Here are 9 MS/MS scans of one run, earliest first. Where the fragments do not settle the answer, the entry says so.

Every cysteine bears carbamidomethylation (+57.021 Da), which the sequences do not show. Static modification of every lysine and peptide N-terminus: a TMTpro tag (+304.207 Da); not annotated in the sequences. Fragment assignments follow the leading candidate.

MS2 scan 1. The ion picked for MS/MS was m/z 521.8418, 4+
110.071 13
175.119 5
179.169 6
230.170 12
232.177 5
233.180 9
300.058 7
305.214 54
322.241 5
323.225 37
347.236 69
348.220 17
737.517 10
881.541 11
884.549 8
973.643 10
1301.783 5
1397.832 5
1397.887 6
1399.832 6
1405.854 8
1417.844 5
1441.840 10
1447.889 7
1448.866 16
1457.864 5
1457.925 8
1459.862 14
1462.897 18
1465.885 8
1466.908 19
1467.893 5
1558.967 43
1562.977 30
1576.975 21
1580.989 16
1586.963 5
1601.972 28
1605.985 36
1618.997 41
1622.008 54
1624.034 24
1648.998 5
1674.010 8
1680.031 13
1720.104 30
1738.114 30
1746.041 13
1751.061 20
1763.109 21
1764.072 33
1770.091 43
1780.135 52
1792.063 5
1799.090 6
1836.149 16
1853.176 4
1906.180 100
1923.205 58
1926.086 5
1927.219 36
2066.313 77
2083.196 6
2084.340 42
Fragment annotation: none made
Peptide: none found

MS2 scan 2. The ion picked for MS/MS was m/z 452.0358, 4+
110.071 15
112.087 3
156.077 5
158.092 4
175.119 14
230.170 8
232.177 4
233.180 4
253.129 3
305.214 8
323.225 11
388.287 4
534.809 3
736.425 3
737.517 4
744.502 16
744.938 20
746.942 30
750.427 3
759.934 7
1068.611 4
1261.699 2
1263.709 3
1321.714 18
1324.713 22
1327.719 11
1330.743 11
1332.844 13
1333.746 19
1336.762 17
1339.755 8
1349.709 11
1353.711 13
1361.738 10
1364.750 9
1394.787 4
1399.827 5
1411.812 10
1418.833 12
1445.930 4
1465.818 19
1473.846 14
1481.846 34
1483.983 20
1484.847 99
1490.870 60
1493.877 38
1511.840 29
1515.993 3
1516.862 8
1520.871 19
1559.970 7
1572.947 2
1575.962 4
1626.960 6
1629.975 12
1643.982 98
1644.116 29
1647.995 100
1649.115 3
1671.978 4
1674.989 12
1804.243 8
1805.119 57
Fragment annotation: none made
Peptide: none found

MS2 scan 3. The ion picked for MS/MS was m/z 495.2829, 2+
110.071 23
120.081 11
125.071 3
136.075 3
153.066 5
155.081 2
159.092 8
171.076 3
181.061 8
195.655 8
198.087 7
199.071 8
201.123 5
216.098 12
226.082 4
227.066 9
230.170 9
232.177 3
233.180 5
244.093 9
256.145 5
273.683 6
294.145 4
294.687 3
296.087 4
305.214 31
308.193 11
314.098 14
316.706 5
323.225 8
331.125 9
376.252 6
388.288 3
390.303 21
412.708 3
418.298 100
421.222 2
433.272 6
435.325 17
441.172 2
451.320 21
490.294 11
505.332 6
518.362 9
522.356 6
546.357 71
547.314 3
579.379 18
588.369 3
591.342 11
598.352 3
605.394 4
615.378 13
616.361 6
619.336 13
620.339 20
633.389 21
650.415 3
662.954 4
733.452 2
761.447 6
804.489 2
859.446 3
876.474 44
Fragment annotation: none made
Peptide: no reliable match

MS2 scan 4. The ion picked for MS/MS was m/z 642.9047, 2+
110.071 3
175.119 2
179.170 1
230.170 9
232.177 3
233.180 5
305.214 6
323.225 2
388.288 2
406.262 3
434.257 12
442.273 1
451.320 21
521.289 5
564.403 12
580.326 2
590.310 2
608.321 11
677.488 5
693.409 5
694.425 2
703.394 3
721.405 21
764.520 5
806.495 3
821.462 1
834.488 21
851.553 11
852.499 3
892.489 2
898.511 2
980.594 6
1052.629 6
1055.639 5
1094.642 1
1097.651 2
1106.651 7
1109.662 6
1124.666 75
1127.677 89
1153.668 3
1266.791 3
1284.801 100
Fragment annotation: none made
Peptide: unassigned

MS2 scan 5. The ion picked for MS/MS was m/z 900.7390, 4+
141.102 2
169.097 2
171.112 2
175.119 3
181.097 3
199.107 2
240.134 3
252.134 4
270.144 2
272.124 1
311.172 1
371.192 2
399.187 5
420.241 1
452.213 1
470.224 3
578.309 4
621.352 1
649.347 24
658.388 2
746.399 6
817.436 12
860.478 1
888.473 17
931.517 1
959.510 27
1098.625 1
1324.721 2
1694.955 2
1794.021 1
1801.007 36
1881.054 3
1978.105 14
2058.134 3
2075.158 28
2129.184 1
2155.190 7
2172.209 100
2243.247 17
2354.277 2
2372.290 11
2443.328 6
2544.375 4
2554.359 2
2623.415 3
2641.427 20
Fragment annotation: y(1) +R = 175.119, y(19) = 2243.247, y(20) +E = 2372.290, y(21) +A = 2443.328, b(22) = 2544.375, y(7)-H2O++ = 420.241, y(20)-H2O = 2354.277
Peptide: ASAAEPPGTAAEYLQELTRIVAAQQELLAQR
Conf.: 0.60

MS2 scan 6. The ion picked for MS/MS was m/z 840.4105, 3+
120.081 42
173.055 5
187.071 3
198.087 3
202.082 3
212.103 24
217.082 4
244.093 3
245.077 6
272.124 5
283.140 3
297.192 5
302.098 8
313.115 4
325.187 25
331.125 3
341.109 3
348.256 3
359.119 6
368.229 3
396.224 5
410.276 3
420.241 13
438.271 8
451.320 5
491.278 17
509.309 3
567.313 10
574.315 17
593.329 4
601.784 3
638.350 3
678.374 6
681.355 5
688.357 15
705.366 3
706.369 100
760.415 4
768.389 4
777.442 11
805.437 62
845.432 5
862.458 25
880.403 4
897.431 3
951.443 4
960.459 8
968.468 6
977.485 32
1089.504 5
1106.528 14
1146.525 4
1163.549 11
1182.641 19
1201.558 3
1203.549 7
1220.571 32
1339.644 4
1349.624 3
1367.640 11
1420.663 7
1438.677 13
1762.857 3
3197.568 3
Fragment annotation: none made
Peptide: not identified

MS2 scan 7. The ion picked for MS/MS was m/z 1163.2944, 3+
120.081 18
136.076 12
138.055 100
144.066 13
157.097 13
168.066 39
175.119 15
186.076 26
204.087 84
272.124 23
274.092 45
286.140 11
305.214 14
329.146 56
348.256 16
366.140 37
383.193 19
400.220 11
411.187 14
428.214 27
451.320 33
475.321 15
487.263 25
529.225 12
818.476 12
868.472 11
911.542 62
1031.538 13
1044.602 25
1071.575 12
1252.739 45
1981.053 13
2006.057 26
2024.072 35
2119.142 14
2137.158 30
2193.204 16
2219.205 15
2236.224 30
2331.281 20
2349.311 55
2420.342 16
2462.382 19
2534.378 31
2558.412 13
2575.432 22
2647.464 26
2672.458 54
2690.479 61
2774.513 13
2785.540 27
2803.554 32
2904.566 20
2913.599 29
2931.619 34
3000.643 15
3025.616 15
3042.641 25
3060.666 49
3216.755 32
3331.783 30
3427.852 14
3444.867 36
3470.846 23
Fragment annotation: none made
Peptide: unassigned

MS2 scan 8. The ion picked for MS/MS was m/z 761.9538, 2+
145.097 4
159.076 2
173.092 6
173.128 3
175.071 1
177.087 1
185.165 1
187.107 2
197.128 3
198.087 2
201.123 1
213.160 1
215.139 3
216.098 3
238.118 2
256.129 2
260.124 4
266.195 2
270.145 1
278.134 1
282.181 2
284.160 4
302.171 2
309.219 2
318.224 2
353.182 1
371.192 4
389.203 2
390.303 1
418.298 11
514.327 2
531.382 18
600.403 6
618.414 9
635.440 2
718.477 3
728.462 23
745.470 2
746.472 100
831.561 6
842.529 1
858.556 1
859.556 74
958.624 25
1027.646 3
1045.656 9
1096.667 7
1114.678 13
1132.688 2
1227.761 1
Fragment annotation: none made
Peptide: not identified

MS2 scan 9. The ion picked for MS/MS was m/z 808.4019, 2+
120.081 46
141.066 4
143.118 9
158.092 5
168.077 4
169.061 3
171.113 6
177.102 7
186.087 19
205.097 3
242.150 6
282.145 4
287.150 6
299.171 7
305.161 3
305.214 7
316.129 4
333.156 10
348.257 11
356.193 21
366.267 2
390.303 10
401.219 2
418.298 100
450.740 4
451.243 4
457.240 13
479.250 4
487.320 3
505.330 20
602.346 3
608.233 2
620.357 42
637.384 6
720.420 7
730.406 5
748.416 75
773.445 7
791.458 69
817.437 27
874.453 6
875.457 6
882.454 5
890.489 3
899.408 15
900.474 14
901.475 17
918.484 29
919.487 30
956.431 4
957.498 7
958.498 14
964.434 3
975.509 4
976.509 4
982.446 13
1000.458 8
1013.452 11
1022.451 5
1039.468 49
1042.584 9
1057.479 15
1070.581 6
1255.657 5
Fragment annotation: none made
Peptide: unidentified

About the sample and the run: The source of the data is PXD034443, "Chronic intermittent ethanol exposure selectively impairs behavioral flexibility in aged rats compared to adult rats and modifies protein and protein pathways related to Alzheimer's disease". The sample material stems from Rattus norvegicus. The protein sample was treated with trypsin for digestion. The instrument in this experiment was Q Exactive HF.